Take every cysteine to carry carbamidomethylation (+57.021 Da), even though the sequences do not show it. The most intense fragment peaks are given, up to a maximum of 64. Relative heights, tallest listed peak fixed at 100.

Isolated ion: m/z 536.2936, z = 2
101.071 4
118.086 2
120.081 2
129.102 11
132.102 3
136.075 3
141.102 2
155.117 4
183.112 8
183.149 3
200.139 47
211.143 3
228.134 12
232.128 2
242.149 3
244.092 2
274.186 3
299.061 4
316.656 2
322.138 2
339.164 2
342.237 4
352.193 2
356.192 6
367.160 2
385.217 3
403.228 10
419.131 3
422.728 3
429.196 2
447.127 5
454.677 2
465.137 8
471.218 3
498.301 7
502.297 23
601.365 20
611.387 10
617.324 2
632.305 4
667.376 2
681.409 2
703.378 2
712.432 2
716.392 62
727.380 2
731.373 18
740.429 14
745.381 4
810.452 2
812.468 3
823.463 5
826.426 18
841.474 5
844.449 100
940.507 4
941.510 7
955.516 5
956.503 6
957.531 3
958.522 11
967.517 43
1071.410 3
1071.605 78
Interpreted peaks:
118.086  y1 +V
274.186  y2 +R
403.228  y3 +E
502.297  y4 +V
601.365  y5 +V
716.392  y6 +D
844.449  y7 +Q
422.728  y7 2+
957.531  y8 +L
228.134  b2 +NL
356.192  b3 +Q
471.218  b4 +D
385.217  y3-H2O
940.507  y8-NH3
339.164  b3-NH3
200.139  a2
242.149  int(LQ)
244.092  int(QD)
101.071  imm. Q
Interpretation: NLQDVVERV (99%)
Modifications: none; Error: +0.6 ppm; Protein match: DNA ligase 3 (LIG3, P49916); Residues: 446-454; Neutral mass: 1070.573 Da

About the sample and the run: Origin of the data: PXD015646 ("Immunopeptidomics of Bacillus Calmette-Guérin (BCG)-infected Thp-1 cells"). The sample: organism: Homo sapiens infected with Mycobacterium bovis BCG; strain: THP-1; material: macrophage-like cells (PMA-differentiated); treatment: infection with BCG-GFP; extract: HLA class I-bound peptides (W6/32 immunoprecipitation); fraction: pooled odd HPLC fractions. Protease: none. Recorded on Orbitrap Fusion Lumos.